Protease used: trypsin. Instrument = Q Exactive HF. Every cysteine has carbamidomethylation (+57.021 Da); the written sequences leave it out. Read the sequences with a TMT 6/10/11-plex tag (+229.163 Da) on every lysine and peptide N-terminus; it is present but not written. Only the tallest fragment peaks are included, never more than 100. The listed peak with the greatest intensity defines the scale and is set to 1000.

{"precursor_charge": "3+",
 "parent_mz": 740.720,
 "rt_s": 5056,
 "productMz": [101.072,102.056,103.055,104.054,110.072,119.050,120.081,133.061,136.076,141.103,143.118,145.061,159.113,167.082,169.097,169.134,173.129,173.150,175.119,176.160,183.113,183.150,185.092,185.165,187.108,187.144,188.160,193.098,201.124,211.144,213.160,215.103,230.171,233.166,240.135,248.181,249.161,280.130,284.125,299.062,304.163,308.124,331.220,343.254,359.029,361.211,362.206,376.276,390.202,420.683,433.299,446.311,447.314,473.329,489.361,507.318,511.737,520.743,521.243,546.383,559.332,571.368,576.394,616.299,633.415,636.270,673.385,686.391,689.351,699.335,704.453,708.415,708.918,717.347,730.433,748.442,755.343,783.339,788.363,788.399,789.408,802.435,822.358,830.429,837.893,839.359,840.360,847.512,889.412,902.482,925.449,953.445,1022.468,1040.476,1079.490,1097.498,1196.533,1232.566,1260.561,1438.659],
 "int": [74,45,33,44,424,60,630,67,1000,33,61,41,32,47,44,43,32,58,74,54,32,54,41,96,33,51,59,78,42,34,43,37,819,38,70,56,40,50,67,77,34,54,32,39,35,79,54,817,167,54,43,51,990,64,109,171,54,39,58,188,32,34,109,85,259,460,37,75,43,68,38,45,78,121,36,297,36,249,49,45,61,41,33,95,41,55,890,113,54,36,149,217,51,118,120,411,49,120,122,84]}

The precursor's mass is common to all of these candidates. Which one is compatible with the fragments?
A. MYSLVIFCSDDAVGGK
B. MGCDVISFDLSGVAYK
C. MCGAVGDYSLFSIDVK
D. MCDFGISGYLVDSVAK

D fits best. Number of matched b and y ions: 3 for A, 2 for B, 3 for C and 15 for D.

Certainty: secure, 99%
Interpreted peaks:
376.276 → y1
447.314 → y2
546.383 → y3
633.415 → y4
748.442 → y5
847.512 → y6
361.211 → b1
521.243 → b2
636.270 → b3
783.339 → b4
840.360 → b5
953.445 → b6
1040.476 → b7
1097.498 → b8
1260.561 → b9
730.433 → y5-H2O
1022.468 → b7-H2O
1079.490 → b8-H2O
755.343 → a4
925.449 → a6
1232.566 → a9
145.061 → SG internal
159.113 → SV-CO internal
169.097 → SV-H2O internal
173.129 → IS-CO internal
183.113 → IS-H2O internal
185.165 → LV-CO internal
187.108 → SV internal
201.124 → IS internal
213.160 → LV internal
215.103 → VD internal
308.124 → SGY internal
104.054 → Imm-M
120.081 → Imm-F
136.076 → Imm-Y
230.171 → cleaved tag